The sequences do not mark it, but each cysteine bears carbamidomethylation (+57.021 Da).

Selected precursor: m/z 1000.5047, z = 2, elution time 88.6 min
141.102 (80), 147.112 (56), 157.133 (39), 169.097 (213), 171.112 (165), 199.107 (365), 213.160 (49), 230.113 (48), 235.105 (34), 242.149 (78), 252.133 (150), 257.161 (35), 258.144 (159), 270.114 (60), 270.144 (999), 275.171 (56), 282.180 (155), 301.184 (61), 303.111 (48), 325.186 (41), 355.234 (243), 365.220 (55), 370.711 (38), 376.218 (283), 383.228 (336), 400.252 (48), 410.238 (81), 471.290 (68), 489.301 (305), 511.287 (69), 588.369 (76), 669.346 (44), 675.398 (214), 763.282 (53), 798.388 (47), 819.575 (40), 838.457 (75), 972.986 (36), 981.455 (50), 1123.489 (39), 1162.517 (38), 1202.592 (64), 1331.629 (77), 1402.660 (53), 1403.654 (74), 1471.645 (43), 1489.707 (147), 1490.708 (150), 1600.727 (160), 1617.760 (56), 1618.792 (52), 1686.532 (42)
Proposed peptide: TPAIQSAESNYYSVLTQK (0.99)
Modifications: none
Molecular formula: C88H138N22O31
Monoisotopic mass: 1998.9898 Da
Precursor error: +2.5 ppm
Matched intensity: 89%
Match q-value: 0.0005
Precursor neutral mass: 1998.995 Da
Interpreted peaks: 147.112 -> y1 | 275.171 -> y2 | 376.218 -> y3 | 489.301 -> y4 | 588.369 -> y5 | 675.398 -> y6 | 838.457 -> y7 | 1202.592 -> y10 | 1331.629 -> y11 | 1402.660 -> y12 | 1489.707 -> y13 | 1617.760 -> y14 | 199.107 -> b2 | 270.144 -> b3 | 383.228 -> b4 | 511.287 -> b5 | 669.346 -> b7 | 798.388 -> b8 | 1162.517 -> b11 | 257.161 -> y2-H2O | 258.144 -> y2-NH3 | 471.290 -> y4-H2O | 1600.727 -> y14-NH3 | 252.133 -> b3-H2O | 365.220 -> b4-H2O | 981.455 -> b10-H2O | 171.112 -> a2 | 242.149 -> a3 | 355.234 -> a4 | 141.102 -> PA-CO internal | 169.097 -> PA internal | 213.160 -> VL internal | 230.113 -> TQ internal | 282.180 -> PAI internal | 410.238 -> PAIQ internal | 1403.654 -> y12 isotope | 1490.708 -> y13 isotope

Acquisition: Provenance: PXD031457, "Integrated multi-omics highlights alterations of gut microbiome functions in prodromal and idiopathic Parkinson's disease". Experimental condition: organism: human gut metagenome; material: feces. enzyme=trypsin. The instrument in this experiment was Q Exactive HF.